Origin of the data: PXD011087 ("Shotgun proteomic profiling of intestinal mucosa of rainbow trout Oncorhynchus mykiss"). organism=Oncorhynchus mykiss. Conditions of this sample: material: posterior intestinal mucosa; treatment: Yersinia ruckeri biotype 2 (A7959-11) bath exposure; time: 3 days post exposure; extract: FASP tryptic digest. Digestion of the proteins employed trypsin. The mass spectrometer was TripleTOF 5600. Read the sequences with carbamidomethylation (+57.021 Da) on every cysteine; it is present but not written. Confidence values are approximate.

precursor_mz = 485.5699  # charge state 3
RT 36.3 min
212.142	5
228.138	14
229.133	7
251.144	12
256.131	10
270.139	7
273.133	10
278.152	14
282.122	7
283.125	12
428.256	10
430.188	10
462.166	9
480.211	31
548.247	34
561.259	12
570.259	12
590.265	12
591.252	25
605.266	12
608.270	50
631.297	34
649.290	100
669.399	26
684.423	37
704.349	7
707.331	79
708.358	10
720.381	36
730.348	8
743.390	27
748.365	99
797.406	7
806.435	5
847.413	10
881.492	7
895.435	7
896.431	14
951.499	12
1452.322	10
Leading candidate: RFEDTVVQSDMK (confidence 0.99)
Modifications: none | Calculated mass: 1453.6871 Da | Error: +0.5 ppm | Share of listed intensity explained: 54% | Backbone bonds with an ion: 6 of 11 | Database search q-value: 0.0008 | Precursor neutral mass: 1453.688 Da | Order taken from the database: R1-D4, S9-D10, M11-K12
Fragment matches:
212.142	5 (n/a)
228.138	14 (n/a)
229.133	7 (n/a)
251.144	12 (n/a)
256.131	10 (n/a)
270.139	7 (n/a)
273.133	10 (n/a)
278.152	14 (y2)
282.122	7 (n/a)
283.125	12 (n/a)
428.256	10 (n/a)
430.188	10 (n/a)
462.166	9 (int(QSDM))
480.211	31 (y4)
548.247	34 (b4)
561.259	12 (n/a)
570.259	12 (n/a)
590.265	12 (y5-18)
591.252	25 (y5-17)
605.266	12 (n/a)
608.270	50 (y5)
631.297	34 (n/a)
649.290	100 (b5)
669.399	26 (n/a)
684.423	37 (n/a)
704.349	7 (n/a)
707.331	79 (y6)
708.358	10 (n/a)
720.381	36 (n/a)
730.348	8 (b6-18)
743.390	27 (n/a)
748.365	99 (b6)
797.406	7 (n/a)
806.435	5 (n/a)
847.413	10 (n/a)
881.492	7 (n/a)
895.435	7 (n/a)
896.431	14 (n/a)
951.499	12 (n/a)
1452.322	10 (n/a)